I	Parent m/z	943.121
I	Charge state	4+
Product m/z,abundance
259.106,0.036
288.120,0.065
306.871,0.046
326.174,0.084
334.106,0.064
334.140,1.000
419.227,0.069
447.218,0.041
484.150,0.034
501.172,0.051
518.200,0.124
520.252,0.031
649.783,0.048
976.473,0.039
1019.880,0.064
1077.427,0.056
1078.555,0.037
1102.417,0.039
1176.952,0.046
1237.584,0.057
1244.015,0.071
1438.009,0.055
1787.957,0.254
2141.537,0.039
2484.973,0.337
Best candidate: AFDLPLDGHAAESHDDDEESSMDMSGNMTGNNMTQ
Match confidence: 60%
Observed mass: 3768.455 Da
Matched peaks: 334.14 is b3 | 447.22 is b4 | 1237.58 is b12 | 2484.97 is b23 | 419.23 is a4 | 259.11 is SGN internal | 288.12 is AES internal | 326.17 is DLP internal | 334.11 is SMD internal | 520.25 is PLDGH internal

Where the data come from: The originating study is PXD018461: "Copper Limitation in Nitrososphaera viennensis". Sample: Nitrososphaera viennensis EN76. The sample: strain: EN76; material: cells; treatment: copper limitation (TETA chelator); time: 13 days; extract: TRIzol protein extract. The sample was digested using trypsin. The instrument in this experiment was Q Exactive Plus. Fragment m/z values are singly charged equivalents where a charge could be assigned, and as recorded otherwise.